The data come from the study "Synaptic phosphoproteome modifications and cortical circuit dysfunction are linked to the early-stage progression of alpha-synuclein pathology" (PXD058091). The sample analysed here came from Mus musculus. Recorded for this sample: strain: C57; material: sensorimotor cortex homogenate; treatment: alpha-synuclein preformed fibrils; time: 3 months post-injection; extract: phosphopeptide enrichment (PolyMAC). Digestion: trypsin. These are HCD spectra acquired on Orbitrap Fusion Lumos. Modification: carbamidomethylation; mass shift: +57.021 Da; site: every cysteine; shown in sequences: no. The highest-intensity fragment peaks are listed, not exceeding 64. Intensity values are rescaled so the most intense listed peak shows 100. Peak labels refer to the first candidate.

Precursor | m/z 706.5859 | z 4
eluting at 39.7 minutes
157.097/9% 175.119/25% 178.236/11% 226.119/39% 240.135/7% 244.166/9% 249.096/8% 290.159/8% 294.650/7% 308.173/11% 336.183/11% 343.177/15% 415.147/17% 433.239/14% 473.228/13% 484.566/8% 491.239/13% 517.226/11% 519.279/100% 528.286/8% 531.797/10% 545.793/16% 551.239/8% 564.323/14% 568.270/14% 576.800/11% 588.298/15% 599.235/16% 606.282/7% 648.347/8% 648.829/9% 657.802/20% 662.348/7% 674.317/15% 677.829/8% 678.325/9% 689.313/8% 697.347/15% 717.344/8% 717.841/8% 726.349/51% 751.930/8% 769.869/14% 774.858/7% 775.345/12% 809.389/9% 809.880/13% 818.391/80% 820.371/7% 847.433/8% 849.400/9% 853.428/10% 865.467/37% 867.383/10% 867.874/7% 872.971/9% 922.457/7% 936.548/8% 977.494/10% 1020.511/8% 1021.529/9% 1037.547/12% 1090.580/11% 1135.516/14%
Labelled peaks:
175.119 y1
226.119 internal QP
240.135 b7³⁺
290.159 b3-H2O
308.173 b3
336.183 y5²⁺
415.147 internal PSDD
433.239 b8²⁺
517.226 y13³⁺
519.279 y9-H3PO4²⁺
545.793 b10²⁺
564.323 b5
568.270 y9²⁺
576.800 y10-H3PO4²⁺
599.235 internal PSPSDD
677.829 y12-H3PO4²⁺
678.325 y12-H3PO4²⁺+i
726.349 y13-H3PO4²⁺
769.869 y14-H3PO4²⁺
775.345 y13²⁺
818.391 y15-H3PO4²⁺
865.467 b8
867.383 y15²⁺
1037.547 y9-H3PO4
1090.580 b10
1135.516 y9
Sequence: GLHKQPGFPQPSPSDDPSLS[+79.9663]PRQDR
Estimated probability: 0.80
Runners-up: GLHKQPGFPQPSPSDDPS[+79.9663]LSPRQDR - 0.20
The doubt is over which residue is modified.
Source protein: Protein phosphatase 1 regulatory subunit 14A (Ppp1r14a, Q91VC7) | Location: 117-141 | Organism: Mus musculus